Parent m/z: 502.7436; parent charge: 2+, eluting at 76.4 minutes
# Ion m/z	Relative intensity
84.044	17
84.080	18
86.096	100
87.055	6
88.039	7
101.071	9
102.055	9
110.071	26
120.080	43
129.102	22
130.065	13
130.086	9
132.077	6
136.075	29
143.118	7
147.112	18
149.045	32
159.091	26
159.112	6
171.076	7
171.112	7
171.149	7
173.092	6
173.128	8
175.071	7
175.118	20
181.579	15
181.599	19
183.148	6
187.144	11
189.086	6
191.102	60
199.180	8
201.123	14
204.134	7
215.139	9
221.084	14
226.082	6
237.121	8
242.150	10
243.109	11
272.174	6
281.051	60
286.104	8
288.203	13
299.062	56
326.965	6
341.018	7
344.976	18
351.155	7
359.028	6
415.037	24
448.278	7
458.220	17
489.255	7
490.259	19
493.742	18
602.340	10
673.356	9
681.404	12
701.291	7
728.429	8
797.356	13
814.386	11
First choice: NQGNTWLTA
Conf.: 95%
Elemental formula: C43H65N13O15 | Precursor error: +0.3 ppm | Intensity explained: 30% | Bond coverage: 4 of 8 | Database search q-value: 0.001 | Measured neutral mass: 1003.473 Da | Termini: one end was not made by the enzyme
Peak assignments: 86.096 immonium L/I; 191.102 y2; 159.091 immonium W; 490.259 y4; 493.742 precursor-H2O++; 84.044 immonium Q-NH3; 797.356 b7-NH3; 814.386 b7; 243.109 b2; 101.071 immonium Q; 701.291 b6; 173.092 y2-H2O; 226.082 b2-NH3; 87.055 a1

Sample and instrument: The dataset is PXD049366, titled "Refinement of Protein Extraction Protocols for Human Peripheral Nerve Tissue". Taxonomy: Homo sapiens. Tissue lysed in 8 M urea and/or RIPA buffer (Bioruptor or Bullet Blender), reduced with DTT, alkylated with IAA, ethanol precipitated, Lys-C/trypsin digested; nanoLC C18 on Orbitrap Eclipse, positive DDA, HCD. Recorded for this sample: material: sural nerve tissue, fresh frozen; extract: RIPA buffer then 8 M urea, Bullet Blender; dose: 10000 µg tissue. Digest: trypsin. Setup: Orbitrap Eclipse, HCD.